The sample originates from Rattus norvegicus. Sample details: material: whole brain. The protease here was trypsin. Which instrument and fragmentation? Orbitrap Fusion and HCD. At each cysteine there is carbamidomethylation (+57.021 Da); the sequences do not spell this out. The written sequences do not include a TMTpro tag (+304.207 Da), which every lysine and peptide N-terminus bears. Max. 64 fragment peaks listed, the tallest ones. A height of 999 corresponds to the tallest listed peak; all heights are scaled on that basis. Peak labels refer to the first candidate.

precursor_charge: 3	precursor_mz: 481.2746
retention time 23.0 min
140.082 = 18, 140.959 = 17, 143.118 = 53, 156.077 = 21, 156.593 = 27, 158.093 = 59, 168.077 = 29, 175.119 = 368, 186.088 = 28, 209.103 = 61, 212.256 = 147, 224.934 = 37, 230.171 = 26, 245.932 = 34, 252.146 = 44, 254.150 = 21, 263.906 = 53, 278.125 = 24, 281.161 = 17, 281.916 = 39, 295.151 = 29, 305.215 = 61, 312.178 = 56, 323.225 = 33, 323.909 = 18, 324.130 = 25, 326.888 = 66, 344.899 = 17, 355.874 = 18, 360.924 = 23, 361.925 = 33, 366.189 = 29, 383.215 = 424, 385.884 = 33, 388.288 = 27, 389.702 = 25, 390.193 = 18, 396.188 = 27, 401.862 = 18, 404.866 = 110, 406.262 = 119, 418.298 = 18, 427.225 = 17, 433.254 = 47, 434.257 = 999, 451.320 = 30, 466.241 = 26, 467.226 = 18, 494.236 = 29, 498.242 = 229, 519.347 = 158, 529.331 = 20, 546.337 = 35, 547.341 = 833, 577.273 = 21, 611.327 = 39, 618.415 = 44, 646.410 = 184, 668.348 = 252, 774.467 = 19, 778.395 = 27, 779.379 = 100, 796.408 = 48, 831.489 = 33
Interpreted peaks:
mz,ion
175.119,y1 +R
312.178,y2 +H
156.593,y2++
383.215,y3 +A
498.242,y4 +D
611.327,y5 +I
668.348,y6 +G
796.408,y7 +Q
434.257,b1 +E
547.341,b2 +I
646.410,b3 +V
774.467,b4 +Q
831.489,b5 +G
158.093,y1-NH3
295.151,y2-NH3
366.189,y3-NH3
778.395,y7-H2O
779.379,y7-NH3
389.702,y7-H2O++
390.193,y7-NH3++
529.331,b2-H2O
406.262,a1
519.347,a2
618.415,a3
186.088,internal-QG
209.103,internal-AH
324.130,internal-DAH
305.215,whole tag
Hits:
- EIVQGIDAHR (very high)
Mods: only the fixed ones | Calculated mass: 1440.8010 Da | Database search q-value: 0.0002 | Protein's organism: Rattus norvegicus